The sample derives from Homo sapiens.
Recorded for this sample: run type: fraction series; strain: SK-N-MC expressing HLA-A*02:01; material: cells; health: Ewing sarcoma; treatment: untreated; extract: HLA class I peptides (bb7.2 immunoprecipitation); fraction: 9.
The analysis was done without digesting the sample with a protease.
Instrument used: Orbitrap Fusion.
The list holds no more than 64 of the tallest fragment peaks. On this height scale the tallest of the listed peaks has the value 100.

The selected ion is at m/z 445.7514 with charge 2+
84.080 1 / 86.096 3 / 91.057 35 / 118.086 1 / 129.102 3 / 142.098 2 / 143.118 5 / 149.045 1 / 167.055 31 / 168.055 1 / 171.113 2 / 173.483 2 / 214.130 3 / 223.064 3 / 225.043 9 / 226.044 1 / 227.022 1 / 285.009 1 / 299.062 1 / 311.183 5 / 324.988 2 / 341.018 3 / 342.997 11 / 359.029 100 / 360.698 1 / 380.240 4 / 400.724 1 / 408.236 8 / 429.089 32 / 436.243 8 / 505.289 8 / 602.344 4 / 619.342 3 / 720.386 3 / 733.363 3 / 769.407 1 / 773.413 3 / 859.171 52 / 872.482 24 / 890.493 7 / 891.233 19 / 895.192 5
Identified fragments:
m/z 118.086: y1
m/z 619.342: y6
m/z 720.386: y7
m/z 360.698: y7^2
m/z 171.113: b2
m/z 773.413: b8
m/z 408.236: y8-18^2
m/z 143.118: a2
m/z 890.493: prec
m/z 84.080: Imm-K-17
m/z 86.096: Imm-L/I
Sequence: GLTGSTKQV
Estimated probability: 90%
Modified residues: none | Monoisotopic mass: 889.4869 Da | Precursor mass error: +1.5 ppm | Share of listed intensity explained: 9% | Backbone bonds with an ion: 3 of 8 | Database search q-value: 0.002 | Species: Homo sapiens | Neutral mass: 889.488 Da